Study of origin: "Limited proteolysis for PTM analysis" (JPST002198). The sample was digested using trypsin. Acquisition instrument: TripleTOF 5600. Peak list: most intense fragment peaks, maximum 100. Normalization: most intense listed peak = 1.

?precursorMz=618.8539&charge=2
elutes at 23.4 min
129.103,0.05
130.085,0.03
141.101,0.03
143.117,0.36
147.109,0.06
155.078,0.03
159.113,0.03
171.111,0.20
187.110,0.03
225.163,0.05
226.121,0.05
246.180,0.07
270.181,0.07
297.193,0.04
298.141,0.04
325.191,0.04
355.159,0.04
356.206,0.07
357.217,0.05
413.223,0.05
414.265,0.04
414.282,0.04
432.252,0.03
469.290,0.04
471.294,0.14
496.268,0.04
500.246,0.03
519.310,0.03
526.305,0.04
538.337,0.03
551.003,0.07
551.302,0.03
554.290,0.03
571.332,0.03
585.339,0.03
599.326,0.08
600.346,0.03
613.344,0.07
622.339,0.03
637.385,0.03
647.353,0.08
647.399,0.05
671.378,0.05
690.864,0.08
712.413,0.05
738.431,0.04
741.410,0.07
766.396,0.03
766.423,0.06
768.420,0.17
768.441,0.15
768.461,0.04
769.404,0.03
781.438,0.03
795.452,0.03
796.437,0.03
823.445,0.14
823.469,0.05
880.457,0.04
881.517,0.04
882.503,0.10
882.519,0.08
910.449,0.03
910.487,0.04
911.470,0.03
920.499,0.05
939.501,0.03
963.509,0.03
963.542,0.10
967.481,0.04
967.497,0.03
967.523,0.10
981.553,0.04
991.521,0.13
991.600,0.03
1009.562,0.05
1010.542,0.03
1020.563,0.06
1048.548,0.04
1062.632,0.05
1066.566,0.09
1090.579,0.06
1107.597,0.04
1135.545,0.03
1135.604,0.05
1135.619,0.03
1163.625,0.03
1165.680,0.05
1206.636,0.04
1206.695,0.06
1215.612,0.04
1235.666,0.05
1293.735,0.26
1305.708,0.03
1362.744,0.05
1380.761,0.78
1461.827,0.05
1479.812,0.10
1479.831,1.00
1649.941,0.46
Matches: {"AQRLPAEGPAVK": "99%"}
Formula: C54H93N17O16; Theoretical neutral mass: 1235.6986 Da; Precursor error: -4.3 ppm; Bond coverage: 11 of 11
Fragment assignments: 246.180 (y2), 414.265 (y4), 471.294 (y5), 600.346 (y6), 671.378 (y7), 768.420 (y8), 881.517 (y9), 519.310 (y10(2+)), 1165.680 (y11), 356.206 (b3), 469.290 (b4), 637.385 (b6), 766.423 (b7), 823.445 (b8), 920.499 (b9), 991.521 (b10), 496.268 (b10(2+)), 1090.579 (b11), 129.103 (y1-H2O), 130.085 (y1-NH3), 432.252 (y9-H2O(2+)), 738.431 (a7), 795.452 (a8), 963.542 (a10)